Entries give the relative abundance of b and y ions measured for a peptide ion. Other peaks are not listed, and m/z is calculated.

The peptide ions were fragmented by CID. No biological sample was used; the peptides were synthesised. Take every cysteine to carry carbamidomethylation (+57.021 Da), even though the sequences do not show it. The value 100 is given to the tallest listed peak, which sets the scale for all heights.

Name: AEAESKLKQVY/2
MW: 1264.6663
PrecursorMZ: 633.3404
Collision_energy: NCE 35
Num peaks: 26
182.08 3 y1
201.09 28 b2
272.12 12 b3
281.15 11 y2
365.19 2 b7^2+
401.17 11 b4
409.21 6 y3
429.24 3 b8^2+
433.26 10 y7^2+
488.20 6 b5
493.27 18 b9^2+
497.78 5 y8^2+
533.30 100 y9^2+
537.30 15 y4
542.80 98 b10^2+
597.82 17 y10^2+
616.29 16 b6
650.39 8 y5
729.38 22 b7
778.48 9 y6
857.47 25 b8
865.51 26 y7
985.53 16 b9
994.56 7 y8
1065.59 12 y9
1084.60 3 b10

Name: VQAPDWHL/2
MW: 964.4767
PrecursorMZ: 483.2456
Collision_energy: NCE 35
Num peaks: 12
228.13 50 b2
269.16 2 y2
299.17 31 b3
334.16 2 y5^2+
369.68 2 y6^2+
417.70 7 b7^2+
433.71 8 y7^2+
455.24 14 y3
511.25 7 b5
570.27 1 y4
667.32 48 y5
738.36 100 y6

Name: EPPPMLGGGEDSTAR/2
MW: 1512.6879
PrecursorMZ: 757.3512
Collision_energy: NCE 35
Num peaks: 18
246.16 1 y2
347.20 3 y3
434.24 5 y4
549.26 20 y5
644.30 100 y13^2+
665.33 2 b6
678.31 2 y6
692.83 4 y14^2+
735.33 13 y7
792.35 17 y8
849.37 68 y9
962.45 18 y10
1080.47 5 b11
1093.49 1 y11
1190.55 7 y12
1268.55 1 b13
1287.60 4 y13
1339.58 6 b14

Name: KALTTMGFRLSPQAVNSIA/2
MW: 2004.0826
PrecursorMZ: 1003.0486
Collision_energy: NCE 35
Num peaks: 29
414.27 1 b4
578.33 1 y11^2+
646.36 4 b6
702.38 1 y7
703.38 2 b7
716.39 3 b13^2+
751.91 6 b14^2+
799.43 21 y8
801.45 39 b15^2+
846.94 1 y16^2+
850.45 7 b8
858.47 30 b16^2+
886.46 5 y9
901.98 37 b17^2+
903.48 6 y17^2+
958.52 100 b18^2+
1006.55 2 b9
1119.63 12 b10
1155.65 5 y11
1206.67 32 b11
1302.72 4 y12
1303.72 4 b12
1359.74 11 y13
1431.78 7 b13
1490.78 4 y14
1502.81 6 b14
1591.83 3 y15
1601.88 6 b15
1692.87 2 y16

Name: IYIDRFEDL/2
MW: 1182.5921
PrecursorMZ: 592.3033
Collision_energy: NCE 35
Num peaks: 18
247.13 14 y2
277.15 40 b2
376.17 2 y3
390.24 5 b3
454.23 6 y7^2+
469.24 3 b7^2+
505.27 4 b4
523.24 4 y4
526.76 53 b8^2+
535.76 6 y8^2+
661.37 10 b5
679.34 6 y5
794.37 30 y6
808.44 9 b6
907.45 100 y7
937.48 34 b7
1052.50 12 b8
1070.52 9 y8

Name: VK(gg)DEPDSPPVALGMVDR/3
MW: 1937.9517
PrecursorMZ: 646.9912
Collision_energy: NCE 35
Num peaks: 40
290.15 5 y2
342.21 4 b2
345.68 4 y6^2+
381.20 2 y7^2+
389.21 14 y3
399.69 2 b6^2+
430.74 1 y8^2+
443.20 8 b7^2+
457.24 3 b3
479.26 4 y9^2+
491.73 8 b8^2+
520.25 19 y4
527.79 100 y10^2+
540.25 10 b9^2+
571.31 24 y11^2+
577.28 95 y5
586.28 13 b4
589.79 61 b10^2+
625.31 36 b11^2+
628.82 21 y12^2+
677.35 9 y13^2+
681.85 90 b12^2+
683.34 14 b5
690.36 26 y6
710.36 26 b13^2+
741.87 5 y14^2+
761.40 24 y7
775.88 15 b14^2+
798.36 17 b6
799.38 8 y15^2+
825.41 16 b15^2+
860.47 9 y8
882.93 4 b16^2+
885.39 53 b7
920.45 1 y16^2+
957.52 23 y9
982.45 2 b8
1054.57 2 y10
1178.57 1 b10
1249.61 1 b11

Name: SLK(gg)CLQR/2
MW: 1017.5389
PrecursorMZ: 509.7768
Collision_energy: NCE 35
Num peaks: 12
175.12 8 y1
201.12 3 b2
303.18 12 y2
409.72 100 y5^2+
416.26 9 y3
443.26 31 b3
466.26 7 y6^2+
576.29 51 y4
603.29 2 b4
716.38 5 b5
818.43 23 y5
844.43 8 b6

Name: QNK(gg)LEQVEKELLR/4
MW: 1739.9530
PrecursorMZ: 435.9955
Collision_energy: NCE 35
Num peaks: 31
175.12 4 y1
201.15 2 y3^2+
243.11 6 b2
265.67 2 y4^2+
288.20 10 y2
296.18 3 y7^3+
299.67 7 b4^2+
329.72 6 y5^2+
338.87 9 y8^3+
364.19 7 b5^2+
381.88 6 y9^3+
394.24 18 y6^2+
401.29 7 y3
404.55 3 b9^3+
419.58 15 y10^3+
428.22 2 b6^2+
443.77 32 y7^2+
477.75 1 b7^2+
485.25 2 b3
500.29 18 y11^3+
507.80 61 y8^2+
522.95 1 b12^3+
530.33 6 y4
538.31 11 y12^3+
572.32 100 y9^2+
598.33 2 b4
606.32 2 b9^2+
628.86 11 y10^2+
658.42 3 y5
727.37 1 b5
787.47 1 y6

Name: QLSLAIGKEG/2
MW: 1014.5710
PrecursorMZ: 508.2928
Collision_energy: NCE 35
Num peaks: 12
205.08 3 y2
242.15 9 b2
333.18 9 y3
387.72 3 y8^2+
390.20 100 y4
442.27 11 b4
470.78 17 b9^2+
574.32 34 y6
626.39 11 b6
687.40 9 y7
774.44 31 y8
811.50 11 b8

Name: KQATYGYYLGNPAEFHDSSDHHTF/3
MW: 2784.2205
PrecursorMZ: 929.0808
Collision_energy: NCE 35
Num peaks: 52
267.13 1 y2
328.20 3 b3
404.19 10 y3
429.25 4 b4
488.23 3 b8^2+
541.25 33 y4
592.31 11 b5
615.25 7 y10^2+
630.31 7 b11^2+
649.33 7 b6
656.28 3 y5
678.83 7 b12^2+
679.77 4 y11^2+
714.35 3 b13^2+
715.29 2 y12^2+
743.31 8 y6
763.82 21 y13^2+
778.87 6 b14^2+
812.39 36 b7
820.84 12 y14^2+
830.34 33 y7
849.35 37 y15^2+
852.41 9 b15^2+
905.89 26 y16^2+
920.94 3 b16^2+
945.37 17 y8
975.46 19 b8
978.45 63 b17^2+
987.42 42 y17^2+
1021.97 8 b18^2+
1065.48 13 b19^2+
1068.96 16 y18^2+
1082.43 23 y9
1088.54 61 b9
1097.47 56 y19^2+
1123.00 94 b20^2+
1145.56 11 b10
1179.00 34 y20^2+
1191.52 100 b21^2+
1229.50 54 y10
1259.61 48 b11
1265.04 64 y22^2+
1310.58 4 b23^2+
1329.07 29 y23^2+
1358.54 10 y11
1427.70 7 b13
1429.58 4 y12
1526.63 13 y13
1556.74 12 b14
1697.69 7 y15
1703.81 9 b15
1810.78 2 y16

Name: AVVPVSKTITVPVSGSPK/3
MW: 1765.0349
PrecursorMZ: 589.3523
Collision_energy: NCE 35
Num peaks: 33
244.17 2 y2
270.18 12 b3
331.20 4 y3
336.19 28 y7^2+
341.22 3 b7^2+
385.72 5 y8^2+
388.22 5 y4
391.74 1 b8^2+
436.25 3 y9^2+
448.28 9 b9^2+
466.30 3 b5
475.25 5 y5
498.81 18 b10^2+
548.34 55 b11^2+
553.33 6 b6
574.32 8 y6
646.40 4 b13^2+
650.88 1 y13^2+
671.37 100 y7
681.43 2 b7
689.92 8 b14^2+
718.43 4 b15^2+
748.94 89 y15^2+
761.95 8 b16^2+
770.44 8 y8
782.48 4 b8
798.47 14 y16^2+
810.47 6 b17^2+
871.49 10 y9
895.56 4 b9
984.57 2 y10
996.61 3 b10
1095.68 11 b11

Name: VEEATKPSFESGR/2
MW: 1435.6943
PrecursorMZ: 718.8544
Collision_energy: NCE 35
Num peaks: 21
229.12 6 b2
319.17 9 y3
329.67 3 b6^2+
358.16 4 b3
429.20 6 b4
454.24 1 y8^2+
495.25 3 b9^2+
504.76 1 y9^2+
530.25 8 b5
540.28 5 y10^2+
595.28 8 y5
604.80 25 y11^2+
658.34 6 b6
669.32 7 y12^2+
682.32 4 y6
779.37 100 y7
907.46 13 y8
1008.51 10 y9
1079.55 4 y10
1118.54 2 b10
1208.59 3 y11

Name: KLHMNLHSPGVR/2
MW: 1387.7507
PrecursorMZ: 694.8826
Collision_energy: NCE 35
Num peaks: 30
242.19 3 b2
274.19 1 y2
326.68 1 y6^2+
331.21 2 y3
379.25 8 b3
383.22 3 y7^2+
428.26 34 y4
440.24 1 y8^2+
481.26 1 b8^2+
505.76 9 y9^2+
510.29 10 b4
515.29 39 y5
529.78 2 b9^2+
558.29 2 b10^2+
574.29 100 y10^2+
607.83 12 b11^2+
624.33 6 b5
630.84 46 y11^2+
652.35 59 y6
737.41 14 b6
765.44 13 y7
874.47 24 b7
879.48 35 y8
961.50 20 b8
1010.52 34 y9
1058.56 2 b9
1115.58 2 b10
1147.58 9 y10
1214.65 8 b11
1260.66 4 y11